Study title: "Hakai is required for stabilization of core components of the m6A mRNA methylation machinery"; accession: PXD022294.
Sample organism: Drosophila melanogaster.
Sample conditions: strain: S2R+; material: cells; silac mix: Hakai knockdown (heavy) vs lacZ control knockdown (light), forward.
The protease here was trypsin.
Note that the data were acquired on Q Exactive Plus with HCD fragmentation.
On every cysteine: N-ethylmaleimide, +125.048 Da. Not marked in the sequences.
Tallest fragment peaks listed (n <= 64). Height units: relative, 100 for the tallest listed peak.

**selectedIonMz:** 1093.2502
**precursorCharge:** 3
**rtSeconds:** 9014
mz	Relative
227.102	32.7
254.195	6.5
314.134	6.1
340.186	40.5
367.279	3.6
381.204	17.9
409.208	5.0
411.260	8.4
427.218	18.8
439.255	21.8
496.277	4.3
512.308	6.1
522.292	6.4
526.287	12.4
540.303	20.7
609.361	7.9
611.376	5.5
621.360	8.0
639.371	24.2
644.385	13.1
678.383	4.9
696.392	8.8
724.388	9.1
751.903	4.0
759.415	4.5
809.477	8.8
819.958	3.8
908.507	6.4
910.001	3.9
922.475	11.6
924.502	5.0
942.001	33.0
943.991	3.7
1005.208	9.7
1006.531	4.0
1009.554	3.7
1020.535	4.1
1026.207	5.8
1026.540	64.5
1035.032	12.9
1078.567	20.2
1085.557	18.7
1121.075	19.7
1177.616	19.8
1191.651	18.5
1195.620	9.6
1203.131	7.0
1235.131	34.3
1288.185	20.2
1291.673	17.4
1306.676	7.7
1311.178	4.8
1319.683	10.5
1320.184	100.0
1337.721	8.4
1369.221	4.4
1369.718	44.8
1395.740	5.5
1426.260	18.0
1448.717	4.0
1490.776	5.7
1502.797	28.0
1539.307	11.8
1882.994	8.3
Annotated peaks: 254.195 is y2; 367.279 is y3; 644.385 is y5; 759.415 is y6; 922.475 is y7; 1078.567 is y9; 1191.651 is y10; 1306.676 is y11; 1502.797 is y13; 751.903 is y13^2+; 819.958 is y14^2+; 1882.994 is y16; 942.001 is y16^2+; 1006.531 is y17^2+; 1035.032 is y18^2+; 1085.557 is y19^2+; 1121.075 is y20^2+; 1177.616 is y21^2+; 1235.131 is y22^2+; 1291.673 is y23^2+; 1320.184 is y24^2+; 1369.718 is y25^2+; 1426.260 is y26^2+; 1490.776 is y27^2+; 1539.307 is y28^2+; 1026.540 is y28^3+; 427.218 is b4; 540.303 is b5; 639.371 is b6; 696.392 is b7; 809.477 is b8; 924.502 is b9; 1395.740 is b14; 910.001 is y16-CH4SO^2+; 1203.131 is y22-CH4SO^2+; 1288.185 is y24-CH4SO^2+; 1311.178 is y24-H2O^2+; 1337.721 is y25-CH4SO^2+; 409.208 is b4-H2O; 522.292 is b5-H2O; 621.360 is b6-H2O; 678.383 is b7-H2O; 512.308 is a5; 611.376 is a6; 227.102 is internal PE; 314.134 is internal SPE; 340.186 is internal PEL; 381.204 is internal PM(+15.99)K(+8.01); 439.255 is internal PELV; 496.277 is internal PELVG; 609.361 is internal PELVGL
Peptide call: LSPELVGLDLATGEPM(+15.99)K(+8.01)PVDLGVYDNYIVK(+8.01), firm, 99%
Modified residues: oxidation on M16, a heavy SILAC label on K17 and a heavy SILAC label on K30; Molecular formula: C136[13C]12H237N29[15N]4O47S; Monoisotopic mass: 3276.7174 Da; Share of listed intensity explained: 90%; Bonds covered: 23 of 29; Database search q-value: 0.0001; Taxon: Drosophila melanogaster; Order not fixed by the main ion series: L1-S2, P15-M16, P18-V19, G22-V23, N26-Y27, V29-K30